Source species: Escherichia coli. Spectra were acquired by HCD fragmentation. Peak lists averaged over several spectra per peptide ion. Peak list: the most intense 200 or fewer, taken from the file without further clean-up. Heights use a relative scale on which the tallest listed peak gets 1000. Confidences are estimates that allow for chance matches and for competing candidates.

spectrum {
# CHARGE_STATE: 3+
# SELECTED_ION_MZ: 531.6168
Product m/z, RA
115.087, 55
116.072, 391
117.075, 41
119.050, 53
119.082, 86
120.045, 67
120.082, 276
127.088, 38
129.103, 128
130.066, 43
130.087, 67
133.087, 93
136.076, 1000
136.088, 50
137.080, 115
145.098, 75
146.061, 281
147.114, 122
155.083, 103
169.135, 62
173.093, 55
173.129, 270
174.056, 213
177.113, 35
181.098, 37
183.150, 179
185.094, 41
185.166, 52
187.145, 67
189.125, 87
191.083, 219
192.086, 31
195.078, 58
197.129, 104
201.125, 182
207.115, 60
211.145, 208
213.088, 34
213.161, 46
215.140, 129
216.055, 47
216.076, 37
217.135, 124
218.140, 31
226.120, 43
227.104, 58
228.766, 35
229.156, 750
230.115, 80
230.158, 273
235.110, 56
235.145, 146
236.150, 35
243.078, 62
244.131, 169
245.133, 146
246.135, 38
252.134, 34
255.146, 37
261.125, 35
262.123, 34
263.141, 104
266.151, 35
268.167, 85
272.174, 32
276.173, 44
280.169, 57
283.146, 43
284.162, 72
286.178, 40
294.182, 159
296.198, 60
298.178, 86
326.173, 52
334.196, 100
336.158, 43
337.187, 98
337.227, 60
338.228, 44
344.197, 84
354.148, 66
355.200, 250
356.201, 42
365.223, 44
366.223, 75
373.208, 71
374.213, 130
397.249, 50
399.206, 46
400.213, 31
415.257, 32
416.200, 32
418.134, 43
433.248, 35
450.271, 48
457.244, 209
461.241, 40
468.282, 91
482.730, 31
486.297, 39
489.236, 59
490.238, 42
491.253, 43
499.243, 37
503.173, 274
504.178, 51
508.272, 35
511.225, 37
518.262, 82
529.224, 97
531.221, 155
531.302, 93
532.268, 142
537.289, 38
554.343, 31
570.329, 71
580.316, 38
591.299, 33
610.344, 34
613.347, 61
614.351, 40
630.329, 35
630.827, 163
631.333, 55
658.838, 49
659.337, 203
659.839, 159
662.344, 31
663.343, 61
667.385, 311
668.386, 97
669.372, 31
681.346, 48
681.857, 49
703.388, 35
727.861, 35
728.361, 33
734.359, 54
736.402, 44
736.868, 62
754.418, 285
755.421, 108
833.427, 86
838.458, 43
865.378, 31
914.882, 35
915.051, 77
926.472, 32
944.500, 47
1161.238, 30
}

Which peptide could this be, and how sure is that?
  LSITAYW(kyn)SPLYFK (0.99)

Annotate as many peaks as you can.
imm F: 120.082
y1-H2O: 129.103
y1-NH3: 130.087
imm Y: 136.076
imm Y M+1: 137.080
y1: 147.114
a2: 173.129
b2: 201.125
int ITA-H2O: 268.167
y2-H2O: 276.173
int SPL-H2O: 280.169
int ITA: 286.178
y2: 294.182
b3-H2O: 296.198
int SPL: 298.178
y5(2+): 334.196
int TAY: 336.158
int SITA: 373.208
int PLY: 374.213
b4-H2O: 397.249
b4: 415.257
y3: 457.244
int SPLY: 461.241
b5-H2O: 468.282
b5: 486.297
y4: 570.329
y5: 667.385
y5 M+1: 668.386
y6-H2O: 736.402
y6: 754.418
y6 M+1: 755.421
b8: 926.472
y7: 944.500

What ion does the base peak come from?
The signal at m/z 136.076 is annotated imm Y: the immonium ion of tyrosine.

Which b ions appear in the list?
b2, b4, b5 and b8.